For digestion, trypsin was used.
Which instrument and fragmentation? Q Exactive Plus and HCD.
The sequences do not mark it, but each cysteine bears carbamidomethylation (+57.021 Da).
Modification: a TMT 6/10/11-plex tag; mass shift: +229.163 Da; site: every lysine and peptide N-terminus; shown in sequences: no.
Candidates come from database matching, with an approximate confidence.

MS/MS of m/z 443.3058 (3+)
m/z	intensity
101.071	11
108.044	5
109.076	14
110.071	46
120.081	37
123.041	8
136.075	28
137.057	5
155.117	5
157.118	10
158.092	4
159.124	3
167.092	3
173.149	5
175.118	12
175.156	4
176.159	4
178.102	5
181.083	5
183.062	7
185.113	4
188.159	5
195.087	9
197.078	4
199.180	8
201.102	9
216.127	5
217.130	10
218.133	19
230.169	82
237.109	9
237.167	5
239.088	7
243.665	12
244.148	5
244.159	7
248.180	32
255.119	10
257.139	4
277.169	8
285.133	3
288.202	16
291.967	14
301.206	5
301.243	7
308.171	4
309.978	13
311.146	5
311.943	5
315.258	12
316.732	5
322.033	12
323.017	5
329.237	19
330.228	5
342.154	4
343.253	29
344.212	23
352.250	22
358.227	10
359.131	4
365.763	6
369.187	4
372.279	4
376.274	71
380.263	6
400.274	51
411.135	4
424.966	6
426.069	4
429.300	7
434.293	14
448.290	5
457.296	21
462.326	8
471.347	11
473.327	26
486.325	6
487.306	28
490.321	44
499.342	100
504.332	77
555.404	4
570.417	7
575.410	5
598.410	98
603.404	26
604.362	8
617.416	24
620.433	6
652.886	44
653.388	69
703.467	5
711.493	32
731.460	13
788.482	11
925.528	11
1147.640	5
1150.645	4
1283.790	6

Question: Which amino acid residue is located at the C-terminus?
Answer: Residue: lysine (K).

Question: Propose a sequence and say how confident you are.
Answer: VAVVLIQK (confidence 0.99)

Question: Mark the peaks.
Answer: imm Q at 101.07, cleaved tag at 230.17, y2-NH3++ at 244.16, a1 at 301.24, b1 at 329.24, a2 at 372.28, y1 at 376.27, b2 at 400.27, a3 at 471.35, y2-H2O at 486.33, y2-NH3 at 487.31, b3 at 499.34, y2 at 504.33, a4 at 570.42, b4 at 598.41, y3 at 617.42, b5 at 711.49

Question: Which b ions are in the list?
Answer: b1, b2, b3, b4 and b5.

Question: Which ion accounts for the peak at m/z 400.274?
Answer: The signal at m/z 400.274 corresponds to b2, namely the first 2 residues (VA), charge 1+.

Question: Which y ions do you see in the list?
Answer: y1, y2 and y3.